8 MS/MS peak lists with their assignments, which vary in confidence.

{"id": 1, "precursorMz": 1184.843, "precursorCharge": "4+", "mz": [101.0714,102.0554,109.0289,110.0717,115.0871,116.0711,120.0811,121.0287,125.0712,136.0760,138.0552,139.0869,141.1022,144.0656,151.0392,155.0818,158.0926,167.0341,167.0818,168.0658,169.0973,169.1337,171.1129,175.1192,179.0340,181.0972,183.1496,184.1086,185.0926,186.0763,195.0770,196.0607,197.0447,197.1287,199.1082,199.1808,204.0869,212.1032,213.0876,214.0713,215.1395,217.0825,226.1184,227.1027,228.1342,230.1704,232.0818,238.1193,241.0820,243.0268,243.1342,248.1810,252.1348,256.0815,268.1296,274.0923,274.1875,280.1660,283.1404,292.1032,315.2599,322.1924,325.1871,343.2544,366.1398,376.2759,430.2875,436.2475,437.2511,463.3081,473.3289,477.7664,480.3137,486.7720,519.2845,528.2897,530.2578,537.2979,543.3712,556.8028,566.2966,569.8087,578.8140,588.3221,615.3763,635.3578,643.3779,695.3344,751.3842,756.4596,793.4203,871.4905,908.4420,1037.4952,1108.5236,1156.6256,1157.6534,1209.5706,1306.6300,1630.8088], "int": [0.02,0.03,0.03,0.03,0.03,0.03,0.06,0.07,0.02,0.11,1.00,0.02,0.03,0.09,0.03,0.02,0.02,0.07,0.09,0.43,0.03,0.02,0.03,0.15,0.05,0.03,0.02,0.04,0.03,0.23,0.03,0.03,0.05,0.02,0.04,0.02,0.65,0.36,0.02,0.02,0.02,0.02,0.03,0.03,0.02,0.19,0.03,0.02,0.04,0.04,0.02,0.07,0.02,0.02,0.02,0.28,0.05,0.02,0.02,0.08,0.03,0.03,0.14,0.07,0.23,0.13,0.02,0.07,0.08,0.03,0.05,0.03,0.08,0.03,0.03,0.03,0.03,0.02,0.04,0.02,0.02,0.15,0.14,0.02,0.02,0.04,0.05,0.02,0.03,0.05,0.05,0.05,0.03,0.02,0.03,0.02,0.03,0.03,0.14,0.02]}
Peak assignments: no assignments
Candidate: unknown

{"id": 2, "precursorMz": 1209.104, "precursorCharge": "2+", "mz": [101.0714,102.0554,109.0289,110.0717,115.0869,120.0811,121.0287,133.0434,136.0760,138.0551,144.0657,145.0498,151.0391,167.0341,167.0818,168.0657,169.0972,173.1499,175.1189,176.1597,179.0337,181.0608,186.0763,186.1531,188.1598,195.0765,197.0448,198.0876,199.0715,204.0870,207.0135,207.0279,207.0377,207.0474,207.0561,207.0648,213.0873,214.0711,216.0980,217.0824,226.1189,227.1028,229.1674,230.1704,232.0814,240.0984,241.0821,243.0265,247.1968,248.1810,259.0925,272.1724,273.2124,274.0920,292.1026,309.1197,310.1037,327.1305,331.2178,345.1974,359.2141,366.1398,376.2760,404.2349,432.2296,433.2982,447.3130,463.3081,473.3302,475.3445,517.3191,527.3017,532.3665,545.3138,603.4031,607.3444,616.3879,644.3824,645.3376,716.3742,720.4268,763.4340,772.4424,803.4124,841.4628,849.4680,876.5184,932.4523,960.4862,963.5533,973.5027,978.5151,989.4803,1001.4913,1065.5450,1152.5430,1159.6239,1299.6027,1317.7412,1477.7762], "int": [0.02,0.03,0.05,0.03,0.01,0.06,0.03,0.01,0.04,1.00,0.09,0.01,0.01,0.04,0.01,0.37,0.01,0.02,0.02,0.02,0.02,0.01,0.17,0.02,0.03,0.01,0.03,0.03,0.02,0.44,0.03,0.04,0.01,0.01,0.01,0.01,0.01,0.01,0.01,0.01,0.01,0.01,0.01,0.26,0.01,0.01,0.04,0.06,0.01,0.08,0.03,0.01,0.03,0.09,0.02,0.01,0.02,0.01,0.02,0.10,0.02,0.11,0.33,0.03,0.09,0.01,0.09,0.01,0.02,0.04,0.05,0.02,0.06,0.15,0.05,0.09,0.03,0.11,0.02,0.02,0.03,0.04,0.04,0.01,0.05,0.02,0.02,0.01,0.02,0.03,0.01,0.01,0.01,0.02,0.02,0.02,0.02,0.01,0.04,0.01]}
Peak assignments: 376.2760 is y1; 475.3445 is y2; 532.3665 is y3; 603.4031 is y4; 763.4340 is y5; 876.5184 is y6; 963.5533 is y7; 1317.7412 is y11; 1477.7762 is y12; 345.1974 is b1; 432.2296 is b2; 545.3138 is b3; 644.3824 is b4; 772.4424 is b5; 527.3017 is b3-H2O; 841.4628 is b6-H3PO4; 1001.4913 is b7-H3PO4; 404.2349 is a2; 517.3191 is a3; 616.3879 is a4; 1159.6239 is precursor-H3PO4²⁺; 101.0714 is imm. Q; 133.0434 is imm. C(cam); 230.1704 is cleaved tag
Candidate: [+229.1629]-DSLVQS[+79.9663]C[+57.0215]PGSLSLC[+57.0215]AGVK[+229.1629] with an M+1 precursor
Reliability: 98%
Mods: a TMT 6/10/11-plex tag on the N-terminus, phosphorylation on S6, carbamidomethylation on C7, carbamidomethylation on C14 and a TMT 6/10/11-plex tag on K18; Calculated monoisotopic mass: 2415.1945 Da

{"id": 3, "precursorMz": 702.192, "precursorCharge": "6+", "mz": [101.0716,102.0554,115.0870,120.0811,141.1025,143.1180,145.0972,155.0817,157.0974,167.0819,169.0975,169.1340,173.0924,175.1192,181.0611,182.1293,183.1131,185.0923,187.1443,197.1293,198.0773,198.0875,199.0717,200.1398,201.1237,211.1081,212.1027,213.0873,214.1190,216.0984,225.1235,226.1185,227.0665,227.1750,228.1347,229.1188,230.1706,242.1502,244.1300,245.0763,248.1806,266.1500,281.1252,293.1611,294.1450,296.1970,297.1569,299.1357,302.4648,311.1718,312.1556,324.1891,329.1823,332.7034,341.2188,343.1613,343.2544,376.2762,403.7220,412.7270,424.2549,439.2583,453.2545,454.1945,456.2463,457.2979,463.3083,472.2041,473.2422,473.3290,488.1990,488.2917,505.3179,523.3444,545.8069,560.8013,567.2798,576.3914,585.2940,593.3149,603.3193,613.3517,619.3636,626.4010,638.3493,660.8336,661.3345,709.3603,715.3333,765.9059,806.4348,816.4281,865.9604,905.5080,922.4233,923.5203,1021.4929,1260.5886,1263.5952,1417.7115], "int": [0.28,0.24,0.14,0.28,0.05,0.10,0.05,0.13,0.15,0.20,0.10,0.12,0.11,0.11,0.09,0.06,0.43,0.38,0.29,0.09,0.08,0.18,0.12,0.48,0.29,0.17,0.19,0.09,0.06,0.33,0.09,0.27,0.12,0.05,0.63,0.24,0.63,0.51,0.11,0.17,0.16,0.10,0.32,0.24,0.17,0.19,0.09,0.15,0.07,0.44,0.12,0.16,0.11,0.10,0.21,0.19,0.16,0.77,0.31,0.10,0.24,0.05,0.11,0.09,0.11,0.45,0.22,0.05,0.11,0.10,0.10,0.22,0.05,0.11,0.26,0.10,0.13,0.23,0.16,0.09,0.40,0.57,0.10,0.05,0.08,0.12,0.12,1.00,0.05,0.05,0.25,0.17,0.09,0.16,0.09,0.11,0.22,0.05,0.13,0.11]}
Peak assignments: no assignments
Candidate: no confident match

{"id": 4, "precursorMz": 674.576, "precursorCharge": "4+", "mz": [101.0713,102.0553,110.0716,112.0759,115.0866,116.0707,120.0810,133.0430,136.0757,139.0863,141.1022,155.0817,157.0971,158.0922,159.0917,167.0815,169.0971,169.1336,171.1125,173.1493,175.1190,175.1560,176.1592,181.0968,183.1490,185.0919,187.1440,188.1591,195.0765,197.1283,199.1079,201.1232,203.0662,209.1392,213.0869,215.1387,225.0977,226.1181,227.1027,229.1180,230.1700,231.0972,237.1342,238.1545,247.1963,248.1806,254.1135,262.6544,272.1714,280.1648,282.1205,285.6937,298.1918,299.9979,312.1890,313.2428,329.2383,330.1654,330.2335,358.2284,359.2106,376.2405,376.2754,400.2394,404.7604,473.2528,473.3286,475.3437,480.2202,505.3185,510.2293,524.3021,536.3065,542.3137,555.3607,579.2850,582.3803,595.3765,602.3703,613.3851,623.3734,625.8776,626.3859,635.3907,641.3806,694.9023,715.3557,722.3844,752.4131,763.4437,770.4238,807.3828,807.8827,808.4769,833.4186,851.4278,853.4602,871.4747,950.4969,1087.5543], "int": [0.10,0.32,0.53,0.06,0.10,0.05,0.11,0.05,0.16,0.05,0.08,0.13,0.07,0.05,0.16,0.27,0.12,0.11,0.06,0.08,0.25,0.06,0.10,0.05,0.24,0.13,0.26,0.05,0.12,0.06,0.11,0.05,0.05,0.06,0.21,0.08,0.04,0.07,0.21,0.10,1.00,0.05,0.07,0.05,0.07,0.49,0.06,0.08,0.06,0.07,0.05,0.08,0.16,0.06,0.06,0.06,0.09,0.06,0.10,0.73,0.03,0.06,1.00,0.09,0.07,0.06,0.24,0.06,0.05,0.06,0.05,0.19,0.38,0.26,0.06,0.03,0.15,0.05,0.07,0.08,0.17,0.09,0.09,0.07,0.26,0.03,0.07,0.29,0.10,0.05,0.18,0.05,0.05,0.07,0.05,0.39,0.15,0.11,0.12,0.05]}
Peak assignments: 376.2754 is y1; 536.3065 is y2; 722.3844 is y3; 851.4278 is y4; 950.4969 is y5; 1087.5543 is y6; 715.3557 is y10²⁺; 358.2284 is b1; 542.3137 is b3; 641.3806 is b4; 770.4238 is b5; 871.4747 is b6; 833.4186 is y4-H2O; 579.2850 is y7-NH3²⁺; 807.3828 is y12-H3PO4²⁺; 524.3021 is b3-H2O; 623.3734 is b4-H2O; 752.4131 is b5-H2O; 853.4602 is b6-H2O; 330.2335 is a1; 613.3851 is a4; 282.1205 is internal GSH; 330.1654 is internal VET; 480.2202 is internal PTGSH; 101.0713 is imm. Q; 102.0553 is imm. E; 110.0716 is imm. H; 133.0430 is imm. C(cam); 159.0917 is imm. W; 230.1700 is cleaved tag; 807.8827 is y12-H3PO4²⁺ M+1
Candidate: [+229.1629]-QPSVETLDS[+79.9663]PTGSHVEWC[+57.0215]K[+229.1629]
Reliability: 90%
Mods: a TMT 6/10/11-plex tag on the N-terminus, phosphorylation on S9, carbamidomethylation on C18 and a TMT 6/10/11-plex tag on K19; Calculated monoisotopic mass: 2694.2766 Da

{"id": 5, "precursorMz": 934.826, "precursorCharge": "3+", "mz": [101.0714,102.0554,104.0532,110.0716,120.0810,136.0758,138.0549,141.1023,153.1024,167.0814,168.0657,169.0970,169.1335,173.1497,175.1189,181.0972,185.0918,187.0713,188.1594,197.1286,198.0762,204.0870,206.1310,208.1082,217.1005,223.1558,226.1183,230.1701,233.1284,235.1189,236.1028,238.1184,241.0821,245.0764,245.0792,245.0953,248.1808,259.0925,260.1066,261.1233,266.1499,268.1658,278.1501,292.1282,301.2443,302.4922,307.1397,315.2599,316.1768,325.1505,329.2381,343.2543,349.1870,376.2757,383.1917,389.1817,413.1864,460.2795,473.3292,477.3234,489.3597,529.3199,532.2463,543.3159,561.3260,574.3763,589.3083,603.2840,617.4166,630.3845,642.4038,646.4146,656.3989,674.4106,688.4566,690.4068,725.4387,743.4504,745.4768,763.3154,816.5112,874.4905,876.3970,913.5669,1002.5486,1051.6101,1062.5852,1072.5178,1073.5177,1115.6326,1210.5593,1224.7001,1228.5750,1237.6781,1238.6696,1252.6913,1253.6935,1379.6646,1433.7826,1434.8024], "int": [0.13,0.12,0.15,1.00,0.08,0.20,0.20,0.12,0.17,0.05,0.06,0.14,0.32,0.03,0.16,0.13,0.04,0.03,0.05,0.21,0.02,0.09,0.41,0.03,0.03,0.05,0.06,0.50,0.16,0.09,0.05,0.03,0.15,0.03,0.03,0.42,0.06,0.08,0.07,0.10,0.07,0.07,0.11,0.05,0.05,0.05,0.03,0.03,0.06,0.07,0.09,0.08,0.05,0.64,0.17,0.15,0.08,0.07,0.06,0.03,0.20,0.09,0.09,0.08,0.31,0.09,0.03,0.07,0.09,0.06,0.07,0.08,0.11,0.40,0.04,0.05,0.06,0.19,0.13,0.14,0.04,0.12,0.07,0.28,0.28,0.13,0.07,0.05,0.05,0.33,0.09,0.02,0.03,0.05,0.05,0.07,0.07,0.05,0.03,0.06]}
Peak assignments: no assignments
Candidate: no peptide assigned

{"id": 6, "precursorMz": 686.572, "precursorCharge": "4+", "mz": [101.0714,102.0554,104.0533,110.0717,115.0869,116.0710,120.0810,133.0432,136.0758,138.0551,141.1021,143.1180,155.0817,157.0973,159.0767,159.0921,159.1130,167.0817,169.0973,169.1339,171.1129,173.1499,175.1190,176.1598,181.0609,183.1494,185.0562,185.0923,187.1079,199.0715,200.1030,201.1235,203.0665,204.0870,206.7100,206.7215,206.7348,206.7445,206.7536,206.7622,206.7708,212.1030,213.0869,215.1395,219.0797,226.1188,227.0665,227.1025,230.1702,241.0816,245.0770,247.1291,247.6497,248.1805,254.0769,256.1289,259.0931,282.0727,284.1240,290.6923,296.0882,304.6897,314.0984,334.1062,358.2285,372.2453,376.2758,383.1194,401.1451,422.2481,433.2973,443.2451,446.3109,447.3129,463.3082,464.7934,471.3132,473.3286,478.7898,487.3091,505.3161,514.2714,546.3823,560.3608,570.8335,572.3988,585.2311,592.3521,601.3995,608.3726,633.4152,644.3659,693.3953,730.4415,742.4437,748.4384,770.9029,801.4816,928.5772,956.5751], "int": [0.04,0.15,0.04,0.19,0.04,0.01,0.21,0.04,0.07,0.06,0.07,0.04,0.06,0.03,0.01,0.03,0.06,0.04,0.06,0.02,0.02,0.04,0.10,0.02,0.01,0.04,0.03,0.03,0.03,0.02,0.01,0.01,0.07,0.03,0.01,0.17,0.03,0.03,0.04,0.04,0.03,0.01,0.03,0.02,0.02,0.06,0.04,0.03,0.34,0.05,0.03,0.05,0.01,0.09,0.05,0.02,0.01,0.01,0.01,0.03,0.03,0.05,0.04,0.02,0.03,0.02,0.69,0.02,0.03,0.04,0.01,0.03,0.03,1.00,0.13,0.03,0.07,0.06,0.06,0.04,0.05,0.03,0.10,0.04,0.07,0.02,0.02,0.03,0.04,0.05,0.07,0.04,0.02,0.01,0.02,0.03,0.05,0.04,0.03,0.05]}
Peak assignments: no assignments
Candidate: unknown

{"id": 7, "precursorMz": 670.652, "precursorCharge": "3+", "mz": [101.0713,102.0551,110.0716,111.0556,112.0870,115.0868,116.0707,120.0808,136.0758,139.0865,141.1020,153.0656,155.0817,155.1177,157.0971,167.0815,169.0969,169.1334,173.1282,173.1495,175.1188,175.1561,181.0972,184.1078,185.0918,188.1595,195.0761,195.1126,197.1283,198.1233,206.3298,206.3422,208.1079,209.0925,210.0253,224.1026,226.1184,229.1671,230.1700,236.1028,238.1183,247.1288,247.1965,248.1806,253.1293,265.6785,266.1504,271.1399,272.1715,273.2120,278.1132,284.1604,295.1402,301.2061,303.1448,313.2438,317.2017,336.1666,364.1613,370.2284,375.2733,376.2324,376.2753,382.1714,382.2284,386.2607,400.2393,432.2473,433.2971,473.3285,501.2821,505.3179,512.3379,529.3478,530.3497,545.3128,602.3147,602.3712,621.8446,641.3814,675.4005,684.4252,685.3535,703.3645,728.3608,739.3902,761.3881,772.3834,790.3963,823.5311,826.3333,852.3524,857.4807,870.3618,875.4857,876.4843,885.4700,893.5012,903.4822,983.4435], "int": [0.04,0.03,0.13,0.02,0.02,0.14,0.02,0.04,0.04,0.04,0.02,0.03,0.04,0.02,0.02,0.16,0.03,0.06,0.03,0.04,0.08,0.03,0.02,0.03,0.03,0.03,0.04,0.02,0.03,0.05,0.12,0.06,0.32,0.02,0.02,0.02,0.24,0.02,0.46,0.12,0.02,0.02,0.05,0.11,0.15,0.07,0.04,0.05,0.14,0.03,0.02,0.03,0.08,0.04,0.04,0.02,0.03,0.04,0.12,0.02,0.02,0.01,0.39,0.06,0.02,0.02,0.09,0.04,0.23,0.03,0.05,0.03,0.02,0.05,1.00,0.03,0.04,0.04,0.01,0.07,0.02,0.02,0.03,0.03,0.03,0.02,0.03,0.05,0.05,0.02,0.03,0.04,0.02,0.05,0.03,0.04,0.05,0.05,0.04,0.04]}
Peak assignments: 376.2753 is y1; 433.2971 is y2; 530.3497 is y3; 265.6785 is y3²⁺; 301.2061 is b1; 432.2473 is b2; 512.3379 is y3-H2O; 641.3814 is y4-NH3; 602.3147 is b4-H3PO4; 703.3645 is b5-H3PO4; 790.3963 is b6-H3PO4; 870.3618 is b6-H2O; 903.4822 is b7-H3PO4; 983.4435 is b7-H2O; 273.2120 is a1; 101.0713 is imm. Q; 230.1700 is cleaved tag
Candidate: [+229.1629]-AMS[+79.9663]TTSISS[+79.9663]PQPGK[+229.1629]
Reliability: 55%
Also possible: [+229.1629]-AMS[+79.9663]TTSIS[+79.9663]SPQPGK[+229.1629] - 15%; [+229.1629]-AMST[+79.9663]TSISS[+79.9663]PQPGK[+229.1629] - 10%; [+229.1629]-AMSTT[+79.9663]SISS[+79.9663]PQPGK[+229.1629] - 5%
The peaks do not settle the modification site.

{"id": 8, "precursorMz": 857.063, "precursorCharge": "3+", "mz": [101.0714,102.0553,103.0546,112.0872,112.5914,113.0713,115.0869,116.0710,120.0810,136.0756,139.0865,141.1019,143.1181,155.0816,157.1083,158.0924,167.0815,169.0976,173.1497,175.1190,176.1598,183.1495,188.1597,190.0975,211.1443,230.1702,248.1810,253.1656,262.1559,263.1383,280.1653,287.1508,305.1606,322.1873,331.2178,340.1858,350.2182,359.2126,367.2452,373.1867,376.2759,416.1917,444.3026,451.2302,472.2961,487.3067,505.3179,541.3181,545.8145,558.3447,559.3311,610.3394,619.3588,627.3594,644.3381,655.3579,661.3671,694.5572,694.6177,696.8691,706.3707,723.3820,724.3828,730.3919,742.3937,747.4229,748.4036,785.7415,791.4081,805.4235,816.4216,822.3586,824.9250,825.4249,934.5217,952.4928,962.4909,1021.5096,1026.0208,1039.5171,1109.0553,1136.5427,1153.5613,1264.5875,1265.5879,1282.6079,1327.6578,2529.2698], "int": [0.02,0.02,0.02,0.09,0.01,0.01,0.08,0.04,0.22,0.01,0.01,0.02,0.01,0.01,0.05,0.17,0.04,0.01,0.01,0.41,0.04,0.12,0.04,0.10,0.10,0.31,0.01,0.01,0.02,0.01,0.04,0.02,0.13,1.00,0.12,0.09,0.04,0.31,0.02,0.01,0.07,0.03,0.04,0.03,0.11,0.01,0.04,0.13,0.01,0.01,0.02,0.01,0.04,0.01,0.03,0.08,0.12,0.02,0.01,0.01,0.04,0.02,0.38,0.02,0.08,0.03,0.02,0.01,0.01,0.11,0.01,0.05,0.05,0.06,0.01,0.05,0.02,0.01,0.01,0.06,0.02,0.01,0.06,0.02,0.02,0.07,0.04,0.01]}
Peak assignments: no assignments
Candidate: no peptide assigned

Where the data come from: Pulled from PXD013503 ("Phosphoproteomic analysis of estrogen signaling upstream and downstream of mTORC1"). Sample from Homo sapiens. The study examines how estrogen signaling in breast cancer cells acts upstream and downstream of mTORC1 by comparing phosphoproteomes of cells treated with estrogen alone or with estrogen plus the mTOR inhibitor rapamycin. The samples were TMT-labelled and pooled, and each run holds all conditions mixed. Source instrument: Q Exactive.